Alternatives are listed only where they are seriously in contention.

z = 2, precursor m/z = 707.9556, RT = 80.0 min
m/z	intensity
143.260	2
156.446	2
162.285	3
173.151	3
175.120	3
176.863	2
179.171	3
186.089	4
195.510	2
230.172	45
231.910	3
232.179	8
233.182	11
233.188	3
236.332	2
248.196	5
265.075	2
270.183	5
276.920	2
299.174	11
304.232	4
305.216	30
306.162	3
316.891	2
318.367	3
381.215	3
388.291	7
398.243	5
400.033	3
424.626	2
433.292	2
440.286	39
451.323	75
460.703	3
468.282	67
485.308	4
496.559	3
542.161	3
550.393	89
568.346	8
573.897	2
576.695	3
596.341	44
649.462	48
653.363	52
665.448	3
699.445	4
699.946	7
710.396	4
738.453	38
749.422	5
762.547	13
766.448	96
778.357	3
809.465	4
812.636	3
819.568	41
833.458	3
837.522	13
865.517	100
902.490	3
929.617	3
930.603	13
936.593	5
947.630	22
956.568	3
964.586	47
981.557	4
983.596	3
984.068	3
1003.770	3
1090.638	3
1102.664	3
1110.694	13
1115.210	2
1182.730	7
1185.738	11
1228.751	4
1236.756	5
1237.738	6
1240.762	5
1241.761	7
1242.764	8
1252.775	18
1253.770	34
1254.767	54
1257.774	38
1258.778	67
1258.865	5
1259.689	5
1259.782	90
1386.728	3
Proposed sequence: [TMTpro]-YQGLVVK[TMTpro]
ID confidence: 0.99
Modified residues: a TMTpro tag on the N-terminus and a TMTpro tag on K7
Chemical formula: C54[13C]14H113N11[15N]4O16
Cleavages seen: 6 of 6
Observed mass: 1413.897 Da
Fragment annotation:
186.089 int. QG
270.183 int. GLV
299.174 int. QGL
305.216 intact tag
398.243 int. QGLV
440.286 a1
451.323 y1
468.282 b1
550.393 y2
568.346 a2
596.341 b2
649.462 y3
653.363 b3
699.445 precursor-NH3²⁺
699.946 precursor-NH3²⁺ isotope
738.453 a4
749.422 b4-NH3
762.547 y4
766.448 b4
819.568 y5
837.522 a5
865.517 b5
930.603 y6-NH3
936.593 a6
947.630 y6
964.586 b6

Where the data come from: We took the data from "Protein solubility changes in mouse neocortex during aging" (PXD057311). This one is from Mus musculus. Conditions of this sample: run type: fraction series; material: neocortex; fraction: basic pH fraction 20. Digest: trypsin. Data were collected with HCD fragmentation on Orbitrap Exploris 480.